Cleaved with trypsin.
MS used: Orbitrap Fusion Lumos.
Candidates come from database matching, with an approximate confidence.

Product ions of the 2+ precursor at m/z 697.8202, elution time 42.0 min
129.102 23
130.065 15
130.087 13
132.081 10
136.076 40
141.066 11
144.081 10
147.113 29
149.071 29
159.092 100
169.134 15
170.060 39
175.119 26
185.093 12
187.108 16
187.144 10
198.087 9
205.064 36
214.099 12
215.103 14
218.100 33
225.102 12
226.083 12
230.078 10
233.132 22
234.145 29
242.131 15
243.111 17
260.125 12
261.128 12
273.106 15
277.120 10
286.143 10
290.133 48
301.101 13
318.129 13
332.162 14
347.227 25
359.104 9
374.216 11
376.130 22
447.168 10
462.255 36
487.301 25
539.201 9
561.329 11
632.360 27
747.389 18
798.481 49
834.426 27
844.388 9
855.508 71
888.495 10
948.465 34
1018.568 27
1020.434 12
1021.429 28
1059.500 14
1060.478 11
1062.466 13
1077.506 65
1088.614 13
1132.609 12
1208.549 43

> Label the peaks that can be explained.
[(147.113, "y1 +K"), (234.145, "y2 +S"), (347.227, "y3 +L"), (462.255, "y4 +D"), (561.329, "y5 +V"), (632.360, "y6 +A"), (747.389, "y7 +D"), (834.426, "y8 +S"), (948.465, "y9 +N"), (1077.506, "y10 +E"), (1208.549, "y11 +M"), (318.129, "b2 +WM"), (447.168, "b3 +E"), (129.102, "y1-H2O"), (130.087, "y1-NH3"), (1059.500, "y10-H2O"), (1060.478, "y10-NH3"), (290.133, "a2"), (159.092, "immonium W")]

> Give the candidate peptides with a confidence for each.
1. WMENSDAVDLSK 99%